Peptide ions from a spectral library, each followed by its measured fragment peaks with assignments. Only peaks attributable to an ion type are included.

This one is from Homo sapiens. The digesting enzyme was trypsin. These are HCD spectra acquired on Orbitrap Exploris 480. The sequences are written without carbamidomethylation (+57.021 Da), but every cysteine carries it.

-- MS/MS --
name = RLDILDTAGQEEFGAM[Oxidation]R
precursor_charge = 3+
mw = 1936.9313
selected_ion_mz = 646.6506
m/z RelativeIntensity label
440.7472 504 b8-H2O^2
450.2133 695 y4
498.3032 449 b4
533.2841 419 b10-H2O^2
597.2809 808 y5
611.3852 466 b5
640.6479 348 precursor-H2O^3
726.3243 999 y6
726.4130 671 b6
827.4637 665 b7
855.3651 332 y7
898.4997 711 b8
955.5257 512 b9
P(correct): 99%

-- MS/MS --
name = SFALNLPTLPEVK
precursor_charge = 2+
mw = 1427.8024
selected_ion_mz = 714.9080
m/z RelativeIntensity label
120.0809 39 imm(F)
147.1130 49 y1
157.1336 32 int AL-CO
185.1284 39 int AL
200.1396 20 int LN-CO
207.1127 281 a2
227.1024 30 int PE
228.1344 43 int LN
235.1077 307 b2
246.1813 51 y2
288.1342 22 b3-H2O
299.1711 82 int ALN
306.1448 483 b3
312.1920 21 int LPT
326.1717 27 int PEV
391.2346 22 a4
392.2344 36 y7^2
401.2177 16 b4-H2O
412.2552 57 int ALNL
419.2289 76 b4
472.2763 430 y4
515.2617 27 b5-H2O
516.2455 99 b5-NH3
533.2726 89 b5
585.3597 37 y5
628.3461 41 b6-H2O
629.3301 48 b6-NH3
637.3561 35 int PTLPEV
646.3552 96 b6
686.4079 54 y6
765.4510 34 y7-H2O
783.4607 999 y7
896.5454 218 y8
993.5653 39 y9-NH3
1010.5878 328 y9
1123.6704 101 y10
1177.6829 19 y11-NH3
1194.7092 92 y11
P(correct): 99%